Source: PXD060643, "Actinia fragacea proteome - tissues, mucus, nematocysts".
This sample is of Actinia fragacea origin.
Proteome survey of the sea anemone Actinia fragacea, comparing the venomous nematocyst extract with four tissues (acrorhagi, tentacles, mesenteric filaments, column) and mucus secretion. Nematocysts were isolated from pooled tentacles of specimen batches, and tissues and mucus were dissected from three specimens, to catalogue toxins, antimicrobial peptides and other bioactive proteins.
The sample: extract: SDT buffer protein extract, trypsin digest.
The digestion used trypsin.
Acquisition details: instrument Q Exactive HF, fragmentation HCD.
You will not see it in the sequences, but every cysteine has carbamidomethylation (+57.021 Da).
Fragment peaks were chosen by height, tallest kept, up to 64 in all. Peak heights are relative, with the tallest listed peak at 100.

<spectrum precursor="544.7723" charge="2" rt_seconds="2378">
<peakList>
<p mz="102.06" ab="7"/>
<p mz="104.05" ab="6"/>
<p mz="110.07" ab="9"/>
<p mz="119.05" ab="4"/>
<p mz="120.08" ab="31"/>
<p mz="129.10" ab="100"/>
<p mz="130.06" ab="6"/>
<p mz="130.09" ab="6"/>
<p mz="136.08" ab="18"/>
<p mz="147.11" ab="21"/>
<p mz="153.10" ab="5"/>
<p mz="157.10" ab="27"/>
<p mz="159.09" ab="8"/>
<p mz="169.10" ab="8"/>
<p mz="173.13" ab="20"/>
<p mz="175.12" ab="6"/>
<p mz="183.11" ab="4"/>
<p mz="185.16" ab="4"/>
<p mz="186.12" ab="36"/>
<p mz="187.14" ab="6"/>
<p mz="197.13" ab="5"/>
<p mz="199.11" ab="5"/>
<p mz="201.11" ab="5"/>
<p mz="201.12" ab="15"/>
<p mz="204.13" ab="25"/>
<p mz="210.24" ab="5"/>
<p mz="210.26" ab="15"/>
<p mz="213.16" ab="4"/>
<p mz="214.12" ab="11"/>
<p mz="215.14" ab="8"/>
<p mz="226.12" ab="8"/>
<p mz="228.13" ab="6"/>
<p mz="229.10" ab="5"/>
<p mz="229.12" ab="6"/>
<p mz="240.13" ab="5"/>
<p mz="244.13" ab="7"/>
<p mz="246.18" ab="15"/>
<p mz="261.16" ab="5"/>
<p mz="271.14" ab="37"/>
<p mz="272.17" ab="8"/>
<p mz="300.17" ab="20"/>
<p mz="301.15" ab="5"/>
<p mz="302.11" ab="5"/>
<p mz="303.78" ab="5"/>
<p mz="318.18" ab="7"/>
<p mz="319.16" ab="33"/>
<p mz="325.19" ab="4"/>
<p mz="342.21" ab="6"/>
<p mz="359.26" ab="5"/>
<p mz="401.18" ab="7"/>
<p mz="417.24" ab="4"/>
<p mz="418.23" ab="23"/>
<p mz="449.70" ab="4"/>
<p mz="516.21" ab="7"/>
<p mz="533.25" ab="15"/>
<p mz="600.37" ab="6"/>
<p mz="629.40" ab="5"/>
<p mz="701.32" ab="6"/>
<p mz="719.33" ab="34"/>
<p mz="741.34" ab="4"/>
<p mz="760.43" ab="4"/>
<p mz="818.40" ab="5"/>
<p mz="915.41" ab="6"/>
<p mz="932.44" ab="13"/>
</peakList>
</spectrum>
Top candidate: GVNVWDVN[+0.9840]GK
Assignment confidence: high
Share of listed intensity explained: 56%
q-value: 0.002
Order taken from the database: G1-V2
Annotation:
* 129.10 = a2
* 130.09 = y1-NH3
* 147.11 = y1
* 157.10 = b2
* 159.09 = Imm-W
* 186.12 = y2-H2O
* 204.13 = y2
* 214.12 = int VN
* 271.14 = b3
* 301.15 = y3-H2O
* 302.11 = int WD
* 319.16 = y3
* 401.18 = int VWD
* 418.23 = y4
* 516.21 = int WDVN[+0.9840]
* 533.25 = y5
* 701.32 = y6-H2O
* 719.33 = y6
* 818.40 = y7
* 915.41 = y8-NH3
* 932.44 = y8